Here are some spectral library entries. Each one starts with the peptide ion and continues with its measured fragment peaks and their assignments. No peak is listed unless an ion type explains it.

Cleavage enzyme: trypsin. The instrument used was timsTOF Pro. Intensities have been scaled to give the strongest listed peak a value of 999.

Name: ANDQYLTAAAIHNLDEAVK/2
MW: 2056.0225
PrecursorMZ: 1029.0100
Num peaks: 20
446.259 999 y4
521.192 713 internal NDQY
561.274 406 y5
574.227 484 b5-H2O
592.225 765 b5
687.302 385 b6-H2O
705.317 707 b6
778.364 343 a7
806.369 354 b7
859.377 546 b8-H2O
860.387 676 b8-NH3
878.964 494 y16²⁺
925.463 983 y8
927.951 468 y17-NH3²⁺
931.409 390 b9-NH3
948.433 380 b9
1019.470 759 b10
1038.551 728 y9
1180.650 546 y11
1251.652 728 y12
Match confidence: very strong, 98%

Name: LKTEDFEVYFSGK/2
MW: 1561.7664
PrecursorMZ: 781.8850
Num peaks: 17
291.162 171 y3
438.235 231 y4
491.211 173 internal DFEV
587.290 999 b5
601.294 264 y5
671.316 141 b11-H2O²⁺
700.363 387 y6
716.328 156 y12-H2O²⁺
725.339 366 y12²⁺
725.842 583 y12²⁺ isotope
772.882 282 parent-H2O²⁺
773.381 668 parent-NH3²⁺
863.410 267 b7
976.470 330 y8
1125.525 136 b9
1254.606 248 b10-H2O
1321.580 555 y11
Match confidence: very strong, 99%